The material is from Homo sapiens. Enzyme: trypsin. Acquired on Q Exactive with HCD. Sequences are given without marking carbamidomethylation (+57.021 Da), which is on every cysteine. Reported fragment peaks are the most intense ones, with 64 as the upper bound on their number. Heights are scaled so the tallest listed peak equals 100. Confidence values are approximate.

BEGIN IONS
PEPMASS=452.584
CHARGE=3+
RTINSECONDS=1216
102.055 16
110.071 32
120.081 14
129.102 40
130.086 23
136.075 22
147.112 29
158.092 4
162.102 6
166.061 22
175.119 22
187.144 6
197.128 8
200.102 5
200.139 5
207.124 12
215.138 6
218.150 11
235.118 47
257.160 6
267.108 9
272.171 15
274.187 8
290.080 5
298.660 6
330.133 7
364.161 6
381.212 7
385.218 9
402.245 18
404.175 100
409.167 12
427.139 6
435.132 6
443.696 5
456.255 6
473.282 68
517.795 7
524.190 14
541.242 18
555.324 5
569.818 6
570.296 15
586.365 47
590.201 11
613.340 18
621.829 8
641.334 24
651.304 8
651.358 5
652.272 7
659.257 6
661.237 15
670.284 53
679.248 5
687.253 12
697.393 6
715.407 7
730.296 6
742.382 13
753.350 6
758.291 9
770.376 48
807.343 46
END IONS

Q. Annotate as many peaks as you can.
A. 175.12 [y1+], 274.19 [y2+], 402.25 [y3+], 473.28 [y4+], 586.37 [y5+], 715.41 [y6+], 621.83 [y11++], 385.22 [b3+], 456.26 [b4+], 570.30 [b5+], 641.33 [b6+], 770.38 [b7+], 158.09 [y1-NH3+], 257.16 [y2-NH3+], 697.39 [y6-H2O+], 753.35 [b7-NH3+], 613.34 [a6+], 742.38 [a7+], 102.06 [immonium E]

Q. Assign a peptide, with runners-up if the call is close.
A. LDRANAEIAQVR (99%)